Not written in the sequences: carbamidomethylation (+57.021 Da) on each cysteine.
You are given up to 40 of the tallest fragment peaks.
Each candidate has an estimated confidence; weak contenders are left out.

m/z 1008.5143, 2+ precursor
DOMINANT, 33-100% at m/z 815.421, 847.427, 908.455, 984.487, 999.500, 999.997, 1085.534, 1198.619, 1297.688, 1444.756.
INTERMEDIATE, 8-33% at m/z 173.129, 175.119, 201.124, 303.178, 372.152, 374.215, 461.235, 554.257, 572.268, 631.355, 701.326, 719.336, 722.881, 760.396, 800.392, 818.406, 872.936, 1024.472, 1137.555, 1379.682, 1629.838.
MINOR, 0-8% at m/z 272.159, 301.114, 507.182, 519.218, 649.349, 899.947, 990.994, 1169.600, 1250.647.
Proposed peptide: TVADGQFVLTHSEGSIAGAR, very strong, 99%
Mods: none | Molecular formula: C86H138N26O30 | Bond coverage: 14 of 19 | Species: Photorhabdus laumondii | Measured neutral mass: 2015.014 Da
Explained peaks:
m/z 173.129: a2
m/z 175.119: y1
m/z 201.124: b2
m/z 272.159: b3
m/z 301.114: DGQ internal
m/z 303.178: y3
m/z 372.152: ADGQ internal
m/z 374.215: y4
m/z 554.257: b6-H2O
m/z 572.268: b6
m/z 631.355: y7
m/z 649.349: y13 2+
m/z 701.326: b7-H2O
m/z 719.336: b7
m/z 722.881: y14 2+
m/z 760.396: y8
m/z 800.392: b8-H2O
m/z 815.421: y16 2+
m/z 818.406: b8
m/z 847.427: y9
m/z 872.936: y17 2+
m/z 899.947: y18-NH3 2+
m/z 908.455: y18 2+
m/z 984.487: y10
m/z 999.500: precursor-H2O 2+
m/z 999.997: precursor-NH3 2+
m/z 1085.534: y11
m/z 1169.600: b11
m/z 1198.619: y12
m/z 1297.688: y13
m/z 1444.756: y14
m/z 1629.838: y16

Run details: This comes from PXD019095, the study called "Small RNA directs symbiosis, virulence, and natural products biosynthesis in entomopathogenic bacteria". Sampled organism(s): Photorhabdus laumondii. Digestion enzyme: trypsin. Instrument = Q Exactive.